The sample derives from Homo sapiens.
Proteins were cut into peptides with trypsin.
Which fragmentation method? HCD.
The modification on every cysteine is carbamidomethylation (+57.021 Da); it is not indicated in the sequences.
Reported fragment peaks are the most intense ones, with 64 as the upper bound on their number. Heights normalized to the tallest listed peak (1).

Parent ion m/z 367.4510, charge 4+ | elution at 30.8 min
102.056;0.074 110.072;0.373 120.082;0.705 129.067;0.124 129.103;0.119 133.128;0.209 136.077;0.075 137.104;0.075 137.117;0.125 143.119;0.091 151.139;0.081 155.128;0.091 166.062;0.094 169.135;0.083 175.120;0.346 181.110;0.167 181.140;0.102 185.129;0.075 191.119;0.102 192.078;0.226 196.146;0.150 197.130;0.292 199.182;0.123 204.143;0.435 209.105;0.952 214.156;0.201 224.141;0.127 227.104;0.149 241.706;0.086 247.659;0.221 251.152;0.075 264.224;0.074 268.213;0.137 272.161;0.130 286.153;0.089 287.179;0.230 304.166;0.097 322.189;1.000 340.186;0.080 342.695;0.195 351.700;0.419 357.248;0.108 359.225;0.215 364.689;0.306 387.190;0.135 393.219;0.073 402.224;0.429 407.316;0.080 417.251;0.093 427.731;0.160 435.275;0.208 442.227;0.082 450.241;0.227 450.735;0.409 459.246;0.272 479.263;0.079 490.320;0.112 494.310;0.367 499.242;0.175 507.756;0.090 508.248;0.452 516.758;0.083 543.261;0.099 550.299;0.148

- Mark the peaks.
  175.120 y1
304.166 y2
417.251 y3
287.179 y4++
351.700 y5++
402.224 y6++
459.246 y7++
516.758 y8++
209.105 b2
322.189 b3
435.275 b4
550.299 b5
286.153 y2-H2O
342.695 y5-H2O++
393.219 y6-H2O++
450.241 y7-H2O++
450.735 y7-NH3++
507.756 y8-H2O++
508.248 y8-NH3++
181.110 a2
251.152 int(HL)
479.263 int(HLLD)
102.056 imm(E)
110.072 imm(H)

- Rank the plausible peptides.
  AHLLDNTERLER (prob. 99%)